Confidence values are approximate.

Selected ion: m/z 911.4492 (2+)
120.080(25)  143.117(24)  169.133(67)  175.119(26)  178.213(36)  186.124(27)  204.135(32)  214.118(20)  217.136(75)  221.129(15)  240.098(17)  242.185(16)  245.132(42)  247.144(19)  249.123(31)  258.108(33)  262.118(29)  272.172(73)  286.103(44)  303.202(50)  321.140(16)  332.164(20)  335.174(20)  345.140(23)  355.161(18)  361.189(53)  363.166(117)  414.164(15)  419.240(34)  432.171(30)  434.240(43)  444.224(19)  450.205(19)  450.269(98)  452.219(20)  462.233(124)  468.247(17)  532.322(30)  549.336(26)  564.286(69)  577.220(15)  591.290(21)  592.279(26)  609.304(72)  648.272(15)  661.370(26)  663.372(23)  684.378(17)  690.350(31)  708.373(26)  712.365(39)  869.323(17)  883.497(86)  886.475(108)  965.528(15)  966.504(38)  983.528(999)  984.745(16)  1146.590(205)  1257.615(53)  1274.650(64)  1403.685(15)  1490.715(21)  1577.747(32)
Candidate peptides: {"LMSSEQYPPQELFPR": "confident"}
Calculated mass: 1820.8767 Da; Order not shown by the fragments: L1-M2, P9-Q10
Explained peaks: y1 at 175.12, y2 at 272.17, y3 at 419.24, y4 at 532.32, y5 at 661.37, y7 at 886.48, y8 at 983.53, y9 at 1146.59, y10 at 1274.65, y11 at 1403.69, y12 at 1490.72, y13 at 1577.75, b2 at 245.13, b3 at 332.16, y8-H2O at 965.53, y8-NH3 at 966.50, y10-NH3 at 1257.62, a2 at 217.14, EQ-H2O internal at 240.10, EQ internal at 258.11, SEQ internal at 345.14, PQE internal at 355.16, SSEQ internal at 432.17, PQEL internal at 468.25, PPQELF internal at 712.37, immonium F at 120.08

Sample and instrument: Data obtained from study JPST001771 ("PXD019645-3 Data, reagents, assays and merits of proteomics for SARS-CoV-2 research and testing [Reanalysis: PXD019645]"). Protease: trypsin. The data come from Orbitrap Fusion Lumos.